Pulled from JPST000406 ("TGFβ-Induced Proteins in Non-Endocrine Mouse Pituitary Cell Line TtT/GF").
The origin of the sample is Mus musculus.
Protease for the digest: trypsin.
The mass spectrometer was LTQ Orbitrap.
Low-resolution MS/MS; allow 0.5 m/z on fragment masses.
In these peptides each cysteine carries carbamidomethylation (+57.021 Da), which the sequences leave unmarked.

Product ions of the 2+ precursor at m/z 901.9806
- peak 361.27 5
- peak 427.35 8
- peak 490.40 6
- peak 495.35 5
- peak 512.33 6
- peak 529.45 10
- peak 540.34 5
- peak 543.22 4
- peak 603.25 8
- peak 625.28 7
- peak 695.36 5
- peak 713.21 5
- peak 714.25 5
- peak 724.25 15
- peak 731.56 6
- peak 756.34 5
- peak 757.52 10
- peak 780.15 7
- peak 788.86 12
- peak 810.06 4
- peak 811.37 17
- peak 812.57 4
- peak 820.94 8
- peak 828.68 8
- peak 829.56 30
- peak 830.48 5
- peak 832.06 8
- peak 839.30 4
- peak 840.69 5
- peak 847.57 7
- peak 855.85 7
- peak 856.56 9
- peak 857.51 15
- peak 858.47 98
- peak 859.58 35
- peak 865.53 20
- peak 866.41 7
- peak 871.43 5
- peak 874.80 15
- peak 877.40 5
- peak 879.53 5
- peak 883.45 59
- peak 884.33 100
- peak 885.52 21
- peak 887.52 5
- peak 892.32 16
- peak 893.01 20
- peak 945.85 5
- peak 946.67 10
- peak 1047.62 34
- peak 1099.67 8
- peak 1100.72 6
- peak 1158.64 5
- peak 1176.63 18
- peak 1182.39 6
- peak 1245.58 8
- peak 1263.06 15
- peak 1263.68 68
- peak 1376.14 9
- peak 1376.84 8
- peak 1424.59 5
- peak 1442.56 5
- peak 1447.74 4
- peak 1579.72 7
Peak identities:
- 361.27: y3 +HAK[Label:13C(6)]
- 490.40: y4 +E
- 603.25: y5 +L
- 731.56: y6 +Q
- 946.67: y8 +NT
- 1047.62: y9 +T
- 1176.63: y10 +E
- 1263.68: y11 +S
- 1376.84: y12 +I
- 1447.74: y13 +A
- 788.86: y14++ +E
- 427.35: b4
- 540.34: b5 +I
- 756.34: b7 +SE
- 857.51: b8 +T
- 1579.72: b14
- 1158.64: y10-H2O
- 1245.58: y11-H2O
- 512.33: a5
- 829.56: a8
- 893.01: parent-H2O++
Sequences that fit:
1. LLEAISETNTQLEHAK[Label:13C(6)] - near certain, 99%
Modifications: a heavy SILAC label on K16
Calculated monoisotopic mass: 1801.9517 Da
Backbone bonds with an ion: 12 of 15
Source protein: A-kinase anchor protein 9 (Akap9, Q70FJ1)
Organism: Mus musculus
Neutral mass: 1801.947 Da
Order not shown by the fragments: N9-T10, A15-K16